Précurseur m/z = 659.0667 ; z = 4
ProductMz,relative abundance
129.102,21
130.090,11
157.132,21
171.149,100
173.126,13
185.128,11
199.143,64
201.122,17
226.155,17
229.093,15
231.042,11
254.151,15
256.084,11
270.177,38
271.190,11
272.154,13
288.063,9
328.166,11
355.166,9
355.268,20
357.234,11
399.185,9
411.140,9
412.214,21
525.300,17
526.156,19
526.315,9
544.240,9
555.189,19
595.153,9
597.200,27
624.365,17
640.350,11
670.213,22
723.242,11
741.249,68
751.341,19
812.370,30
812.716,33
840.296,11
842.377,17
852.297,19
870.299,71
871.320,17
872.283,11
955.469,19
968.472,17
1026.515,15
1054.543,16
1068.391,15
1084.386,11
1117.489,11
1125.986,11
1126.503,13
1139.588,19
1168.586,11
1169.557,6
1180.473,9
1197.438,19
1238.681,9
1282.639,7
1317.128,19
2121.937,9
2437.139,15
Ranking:
  VVAISIDDPKADLVNNVADC[Glutathione]EK [unlikely, 35%]
  other [likely, 65%]
Peak annotations: a2 (171.149), y5 (870.299), b2 (199.143), b3 (270.177), y20+++ (812.370), y1-H2O (129.102), DPKA internal (412.214), y8 (1197.438), PKADLV internal (624.365), PKADL internal (525.300), y18-NH3++ (1117.489), y18++ (1125.986)

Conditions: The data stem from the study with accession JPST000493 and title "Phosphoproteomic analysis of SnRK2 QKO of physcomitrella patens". Experimental condition: organism: Physcomitrella patens. Digestion protease: trypsin. Instrument used: TripleTOF 5600.